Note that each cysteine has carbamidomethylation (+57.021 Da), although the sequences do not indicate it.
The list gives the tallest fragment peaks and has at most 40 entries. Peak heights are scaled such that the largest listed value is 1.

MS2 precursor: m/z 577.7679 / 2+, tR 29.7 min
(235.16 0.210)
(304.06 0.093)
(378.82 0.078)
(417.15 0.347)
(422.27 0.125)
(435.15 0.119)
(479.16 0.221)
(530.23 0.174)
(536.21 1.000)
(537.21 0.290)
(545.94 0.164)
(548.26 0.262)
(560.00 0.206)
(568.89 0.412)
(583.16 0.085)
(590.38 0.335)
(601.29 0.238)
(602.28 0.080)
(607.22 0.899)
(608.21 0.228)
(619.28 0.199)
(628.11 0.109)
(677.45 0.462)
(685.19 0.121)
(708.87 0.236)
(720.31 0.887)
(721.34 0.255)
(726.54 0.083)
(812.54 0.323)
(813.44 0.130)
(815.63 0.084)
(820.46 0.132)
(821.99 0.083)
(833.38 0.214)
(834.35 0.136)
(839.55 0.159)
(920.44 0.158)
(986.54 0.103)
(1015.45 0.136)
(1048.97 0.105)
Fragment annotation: 422.27 y3 +SCR, 479.16 y4 +G, 536.21 y5 +G, 607.22 y6 +A, 720.31 y7 +L, 833.38 y8 +I, 920.44 y9 +S, 235.16 b2 +M[+15.9949]S, 435.15 b4 +SI, 548.26 b5 +L, 619.28 b6 +A, 820.46 b9 +GGS, 304.06 b3-H2O, 530.23 b5-H2O, 601.29 b6-H2O, 417.15 b4-H2O or y8 2+, 568.89 parent-H2O 2+, 537.21 y5 13C, 602.28 b6-H2O 13C, 608.21 y6 13C, 721.34 y7 13C, 834.35 y8 13C
Proposed peptide: M[+15.9949]SSILAGGSCR
Reliability: 99%
Theoretical neutral mass: 1153.5220 Da
Mass error: -0.6 ppm
Explained intensity: 69%
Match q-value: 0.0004
Precursor neutral mass: 1153.521 Da

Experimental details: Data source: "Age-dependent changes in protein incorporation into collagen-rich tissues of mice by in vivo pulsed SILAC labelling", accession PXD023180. Taxon: Mus musculus. Experimental condition: treatment: pulsed SILAC heavy lysine diet. Proteins were subjected to digestion with trypsin. Fragmented using CID. Fragment tolerance: 0.5 m/z.